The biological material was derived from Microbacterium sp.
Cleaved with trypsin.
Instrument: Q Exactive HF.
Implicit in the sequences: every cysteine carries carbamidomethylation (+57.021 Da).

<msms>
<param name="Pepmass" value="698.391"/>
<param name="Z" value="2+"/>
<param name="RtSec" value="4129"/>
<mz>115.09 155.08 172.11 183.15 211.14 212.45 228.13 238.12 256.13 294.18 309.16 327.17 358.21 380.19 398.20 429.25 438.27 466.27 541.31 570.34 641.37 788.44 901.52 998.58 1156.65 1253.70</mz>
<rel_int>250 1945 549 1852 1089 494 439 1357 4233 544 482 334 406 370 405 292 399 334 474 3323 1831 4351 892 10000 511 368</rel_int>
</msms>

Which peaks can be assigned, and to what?
y10 (998.58); y8 (788.44); internal PGT (256.13); y6 (570.34); internal PG (155.08); internal PI-CO (183.15); y7 (641.37); internal PGT-H2O (238.12); internal PI (211.14); y9 (901.52); y12 (1156.65); y11-H2O++ (541.31); internal AGV (228.13); internal PIF (358.21); b5 (398.20); b5-H2O (380.19); y13 (1253.70); internal APGT (327.17); internal PGTPI (466.27); internal PIFA (429.25); a2 (115.09)

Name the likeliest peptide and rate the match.
AAPGTPIFAPAGVAR [0.99]

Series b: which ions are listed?
b5.

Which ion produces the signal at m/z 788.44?
For m/z 788.44, the assignment is y8: the last 8 residues (FAPAGVAR), charge 1+.

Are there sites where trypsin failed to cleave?
None.

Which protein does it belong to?
MBL fold metallo-hydrolase (F6W70_07390, A0AAD3X544, Microbacterium maritypicum), residues 61 to 75 (shared; other genes: 2).